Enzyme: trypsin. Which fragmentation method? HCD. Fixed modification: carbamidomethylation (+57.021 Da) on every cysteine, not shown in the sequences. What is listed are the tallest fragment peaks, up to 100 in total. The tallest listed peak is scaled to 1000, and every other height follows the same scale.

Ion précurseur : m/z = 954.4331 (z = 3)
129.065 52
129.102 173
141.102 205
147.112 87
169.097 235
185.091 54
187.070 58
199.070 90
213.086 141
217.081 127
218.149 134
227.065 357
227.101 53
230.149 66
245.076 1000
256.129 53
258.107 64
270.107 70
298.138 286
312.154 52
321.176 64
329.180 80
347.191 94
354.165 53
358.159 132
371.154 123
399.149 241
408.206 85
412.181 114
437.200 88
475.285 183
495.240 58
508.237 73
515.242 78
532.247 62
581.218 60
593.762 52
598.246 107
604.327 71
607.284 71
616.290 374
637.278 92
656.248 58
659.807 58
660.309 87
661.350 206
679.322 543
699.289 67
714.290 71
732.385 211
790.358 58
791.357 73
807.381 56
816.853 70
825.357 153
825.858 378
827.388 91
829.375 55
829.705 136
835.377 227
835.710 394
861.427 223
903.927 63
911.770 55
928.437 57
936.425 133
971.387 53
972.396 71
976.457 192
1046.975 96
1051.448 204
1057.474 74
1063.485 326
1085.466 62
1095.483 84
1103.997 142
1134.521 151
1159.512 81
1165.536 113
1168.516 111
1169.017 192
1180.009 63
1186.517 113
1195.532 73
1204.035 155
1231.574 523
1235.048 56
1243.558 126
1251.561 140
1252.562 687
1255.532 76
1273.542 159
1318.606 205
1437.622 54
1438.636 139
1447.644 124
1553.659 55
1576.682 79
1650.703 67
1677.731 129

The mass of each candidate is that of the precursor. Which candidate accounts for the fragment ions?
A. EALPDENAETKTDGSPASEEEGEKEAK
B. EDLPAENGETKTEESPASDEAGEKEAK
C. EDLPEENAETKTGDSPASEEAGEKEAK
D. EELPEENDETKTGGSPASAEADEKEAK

B fits best.

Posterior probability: 99%
Peak assignments: 245.076 (b2), 1252.562 (y24^2+), 1231.574 (y12), 835.710 (y24^3+ M+1), 616.290 (y12^2+), 227.065 (b2-H2O), 1063.485 (y10), 298.138 (int PAE), 169.097 (int PA), 835.377 (y24^3+), 861.427 (y8), 732.385 (y7), 661.350 (y6), 1318.606 (y13), 141.102 (int PA-CO), 1169.017 (y22^2+ M+1), 976.457 (y9), 475.285 (y4), 129.102 (y1-H2O), 1204.035 (y23^2+), 1134.521 (y11), 1103.997 (y21^2+), 218.149 (y2), 358.159 (b3), 1677.731 (y16), 217.081 (a2), 1243.558 (y24-H2O^2+), 1447.644 (y14), 371.154 (int PASD), 412.181 (int PAEN), 1168.516 (y22^2+), 598.246 (int PAENGE), 1046.975 (y20^2+), 347.191 (y3), 637.278 (b6-H2O), 437.200 (b4-H2O), 147.112 (y1), 660.309 (y13^2+ M+1), 1095.483 (y21-NH3^2+), 1159.512 (y22-H2O^2+), 329.180 (y3-H2O), 1576.682 (y15), 508.237 (b5-H2O), 1195.532 (y23-NH3^2+), 607.284 (y12-H2O^2+), 604.327 (y5), 230.149 (int TK), 258.107 (int EAG), 532.247 (y10^2+), 659.807 (y13^2+), 187.070 (int GE), 185.091 (int SP), 256.129 (int SPA), 129.065 (int AG)